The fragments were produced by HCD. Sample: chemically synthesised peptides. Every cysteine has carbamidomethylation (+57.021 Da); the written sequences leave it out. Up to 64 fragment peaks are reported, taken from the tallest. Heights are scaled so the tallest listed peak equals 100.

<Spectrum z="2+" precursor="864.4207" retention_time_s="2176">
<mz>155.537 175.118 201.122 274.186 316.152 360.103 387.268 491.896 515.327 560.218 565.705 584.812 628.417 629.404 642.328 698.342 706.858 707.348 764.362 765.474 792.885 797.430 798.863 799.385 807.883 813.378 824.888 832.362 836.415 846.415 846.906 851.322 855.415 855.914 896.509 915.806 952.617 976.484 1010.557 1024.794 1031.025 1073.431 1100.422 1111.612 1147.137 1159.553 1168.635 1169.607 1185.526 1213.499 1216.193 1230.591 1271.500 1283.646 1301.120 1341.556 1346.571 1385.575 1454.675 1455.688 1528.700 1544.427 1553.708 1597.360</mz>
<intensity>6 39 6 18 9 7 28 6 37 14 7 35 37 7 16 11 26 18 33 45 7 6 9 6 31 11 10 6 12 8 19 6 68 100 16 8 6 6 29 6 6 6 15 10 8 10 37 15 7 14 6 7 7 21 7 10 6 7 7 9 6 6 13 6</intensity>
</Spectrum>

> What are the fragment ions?
y1 = 175.118; b2 = 201.122; y2 = 274.186; b3 = 316.152; int DED = 360.103; y3 = 387.268; y4 = 515.327; b5 = 560.218; y10^2 = 584.812; y5 = 628.417; y11^2 = 642.328; y12-17^2 = 698.342; y12^2 = 706.858; y13^2 = 764.362; y6 = 765.474; y14-18^2 = 798.863; y14^2 = 807.883; precursor-18^2 = 855.415; precursor-17^2 = 855.914; y7 = 896.509; y8 = 1010.557; b10 = 1100.422; y9 = 1111.612; y10 = 1168.635; b11 = 1213.499; y11 = 1283.646; b12 = 1341.556; b13 = 1454.675; b13 isotope = 1455.688; b14 = 1553.708

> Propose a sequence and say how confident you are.
* LSDEDGTNMHLQLVR (confidence 99%)

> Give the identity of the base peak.
Peak m/z 855.914 -> precursor-17^2: the whole peptide after loss of ammonia.

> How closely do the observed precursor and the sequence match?
The m/z calculates to 864.4227, so the error is -2.3 ppm.